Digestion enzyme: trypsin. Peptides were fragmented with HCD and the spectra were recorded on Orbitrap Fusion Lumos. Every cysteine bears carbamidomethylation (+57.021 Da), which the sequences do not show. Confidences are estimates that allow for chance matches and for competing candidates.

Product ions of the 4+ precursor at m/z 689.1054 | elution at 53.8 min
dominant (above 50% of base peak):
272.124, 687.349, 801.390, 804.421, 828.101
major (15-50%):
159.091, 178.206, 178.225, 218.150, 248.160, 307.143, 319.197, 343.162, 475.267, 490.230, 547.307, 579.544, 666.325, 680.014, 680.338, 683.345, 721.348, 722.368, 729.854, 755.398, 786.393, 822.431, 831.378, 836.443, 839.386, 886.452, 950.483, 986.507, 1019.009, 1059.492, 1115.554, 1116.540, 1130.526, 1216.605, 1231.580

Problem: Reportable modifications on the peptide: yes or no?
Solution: No, none to report.

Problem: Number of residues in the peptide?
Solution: Length: 25 residues.

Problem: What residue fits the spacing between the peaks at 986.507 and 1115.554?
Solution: The gap comes to 129.047. The residue that fits is glutamate (E), residue mass 129.043.

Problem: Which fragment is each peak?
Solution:
y22+++ 828.101
b3+ 272.124
y21+++ 804.421
y6+ 687.349
y7+ 801.390
y9+ 986.507
y4+ 475.267
y2+ 218.150
y14++ 786.393
y16++ 886.452
y20+++ 755.398
y18++ 1019.009
immonium W 159.091
b8-H2O+ 836.443
b4+ 343.162
y10+ 1115.554
y13++ 729.854
b5+ 490.230
y17++ 950.483
y11+ 1216.605

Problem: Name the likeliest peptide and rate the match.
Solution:
* GDVAFVKHQTVLQNTEGKNPDAWAK | 0.99